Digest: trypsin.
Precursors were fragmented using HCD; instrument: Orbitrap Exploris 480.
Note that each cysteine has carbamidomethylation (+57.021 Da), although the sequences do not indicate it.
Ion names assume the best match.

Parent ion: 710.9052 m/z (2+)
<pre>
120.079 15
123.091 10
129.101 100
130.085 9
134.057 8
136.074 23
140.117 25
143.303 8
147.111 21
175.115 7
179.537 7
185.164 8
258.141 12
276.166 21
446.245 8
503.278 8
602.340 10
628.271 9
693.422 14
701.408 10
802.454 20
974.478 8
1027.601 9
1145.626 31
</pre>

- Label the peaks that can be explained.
  y1 +K 147.111, y4 +QVE 503.278, y5 +V 602.340, y6 +V 701.408, y7 +T 802.454, y10 +TEL 1145.626, b2 +FK 276.166, y1-H2O 129.101, y1-NH3 130.085, y2-H2O 258.141, immonium F 120.079

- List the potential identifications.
  FKTELTVVQVEK, 0.99

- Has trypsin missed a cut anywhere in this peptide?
  The peptide has 1, after K2.

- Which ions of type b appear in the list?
  b2.

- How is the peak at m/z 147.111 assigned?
  Identity of m/z 147.111: y1 - the last residue (K), charge 1+.

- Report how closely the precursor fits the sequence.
  Referenced to the computed m/z of 710.9059, the error is -1.0 ppm.